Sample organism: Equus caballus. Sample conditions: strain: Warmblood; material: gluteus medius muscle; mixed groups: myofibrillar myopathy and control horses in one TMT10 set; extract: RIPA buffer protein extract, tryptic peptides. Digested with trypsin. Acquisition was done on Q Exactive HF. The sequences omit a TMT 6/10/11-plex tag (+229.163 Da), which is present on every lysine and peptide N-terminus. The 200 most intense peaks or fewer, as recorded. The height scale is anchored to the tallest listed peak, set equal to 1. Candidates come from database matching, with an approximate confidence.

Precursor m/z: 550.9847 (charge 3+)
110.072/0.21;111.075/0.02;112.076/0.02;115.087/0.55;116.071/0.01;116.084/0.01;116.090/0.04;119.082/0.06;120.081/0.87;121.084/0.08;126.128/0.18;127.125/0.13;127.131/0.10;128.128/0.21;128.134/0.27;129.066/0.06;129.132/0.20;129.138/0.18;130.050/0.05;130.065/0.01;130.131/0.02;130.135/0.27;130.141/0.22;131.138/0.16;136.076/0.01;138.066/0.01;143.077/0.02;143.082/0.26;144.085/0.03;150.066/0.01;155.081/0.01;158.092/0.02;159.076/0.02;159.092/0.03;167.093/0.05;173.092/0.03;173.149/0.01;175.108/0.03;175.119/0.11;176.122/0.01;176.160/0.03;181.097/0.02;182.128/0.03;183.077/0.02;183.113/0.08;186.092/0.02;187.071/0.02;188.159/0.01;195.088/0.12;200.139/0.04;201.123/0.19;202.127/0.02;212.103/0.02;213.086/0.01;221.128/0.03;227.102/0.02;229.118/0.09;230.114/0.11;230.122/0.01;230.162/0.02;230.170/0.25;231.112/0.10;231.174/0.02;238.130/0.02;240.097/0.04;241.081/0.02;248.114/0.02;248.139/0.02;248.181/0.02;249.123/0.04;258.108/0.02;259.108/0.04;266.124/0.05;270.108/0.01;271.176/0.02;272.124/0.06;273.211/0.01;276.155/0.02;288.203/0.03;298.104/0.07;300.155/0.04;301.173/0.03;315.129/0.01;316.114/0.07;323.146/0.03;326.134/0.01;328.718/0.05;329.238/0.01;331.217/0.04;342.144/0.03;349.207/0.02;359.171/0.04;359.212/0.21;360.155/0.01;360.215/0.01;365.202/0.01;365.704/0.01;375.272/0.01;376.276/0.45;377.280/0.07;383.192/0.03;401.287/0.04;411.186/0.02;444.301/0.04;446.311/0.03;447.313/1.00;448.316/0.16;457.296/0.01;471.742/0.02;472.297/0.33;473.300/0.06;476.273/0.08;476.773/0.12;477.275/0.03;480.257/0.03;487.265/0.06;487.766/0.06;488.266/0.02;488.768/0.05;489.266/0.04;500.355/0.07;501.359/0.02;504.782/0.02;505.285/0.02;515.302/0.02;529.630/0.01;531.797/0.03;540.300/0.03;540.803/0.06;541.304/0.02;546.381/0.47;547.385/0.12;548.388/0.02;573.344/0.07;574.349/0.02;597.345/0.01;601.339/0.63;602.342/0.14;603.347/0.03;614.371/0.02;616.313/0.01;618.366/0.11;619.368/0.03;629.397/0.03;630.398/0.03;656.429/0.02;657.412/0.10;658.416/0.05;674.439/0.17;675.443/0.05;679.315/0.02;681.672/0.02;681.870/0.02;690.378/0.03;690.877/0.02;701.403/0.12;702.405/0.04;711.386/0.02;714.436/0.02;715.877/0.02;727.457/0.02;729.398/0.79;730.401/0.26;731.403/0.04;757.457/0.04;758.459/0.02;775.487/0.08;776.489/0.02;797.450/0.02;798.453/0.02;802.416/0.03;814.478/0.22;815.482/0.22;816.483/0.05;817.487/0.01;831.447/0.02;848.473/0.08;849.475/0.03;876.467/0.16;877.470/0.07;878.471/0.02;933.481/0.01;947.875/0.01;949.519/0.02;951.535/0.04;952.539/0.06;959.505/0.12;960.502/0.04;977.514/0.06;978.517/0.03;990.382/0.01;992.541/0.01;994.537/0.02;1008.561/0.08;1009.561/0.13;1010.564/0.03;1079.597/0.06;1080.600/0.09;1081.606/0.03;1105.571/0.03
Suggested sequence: ELEQFTQVAK
How sure: firm, 99%
Modifications: only the fixed ones
Elemental formula: C69[13C]8H125N15[15N]2O22
Matched intensity: 63%
Protein match: NADH dehydrogenase [ubiquinone] 1 beta subcomplex subunit 10 (NDUFB10, F6W720)
Location: 122-131
Organism: Equus caballus
Peaks accounted for:
- imm. F, 120.081
- imm. F M+1, 121.084
- reporter, 126.128
- reporter, 127.125
- reporter, 127.131
- reporter, 128.128
- reporter, 128.134
- reporter, 129.132
- reporter, 129.138
- reporter, 130.131
- reporter, 130.135
- reporter, 130.141
- reporter, 131.138
- int. TQ-H2O, 212.103
- int. FT-CO, 221.128
- int. TQ, 230.114
- tag ion, 230.170
- int. FT-H2O, 231.112
- tag ion M+1, 231.174
- int. EQ-H2O, 240.097
- int. FT, 249.123
- int. EQ, 258.108
- a1, 331.217
- b1, 359.212
- b1 M+1, 360.215
- y1, 376.276
- y1 M+1, 377.280
- a2, 444.301
- y2, 447.313
- y2 M+1, 448.316
- b2, 472.297
- b2 M+1, 473.300
- y3, 546.381
- y3 M+1, 547.385
- y3 M+2, 548.388
- a3, 573.344
- a3 M+1, 574.349
- b3, 601.339
- b3 M+1, 602.342
- b3 M+2, 603.347
- y4-H2O, 656.429
- y4-NH3, 657.412
- y4-NH3 M+1, 658.416
- y4, 674.439
- y4 M+1, 675.443
- a4, 701.403
- a4 M+1, 702.405
- b4-H2O, 711.386
- b4, 729.398
- b4 M+1, 730.401
- b4 M+2, 731.403
- y5, 775.487
- y5 M+1, 776.489
- a5, 848.473
- a5 M+1, 849.475
- b5, 876.467
- b5 M+1, 877.470
- b5 M+2, 878.471
- a6, 949.519
- b6-H2O, 959.505
- b6-H2O M+1, 960.502
- b6, 977.514
- b6 M+1, 978.517
- b7, 1105.571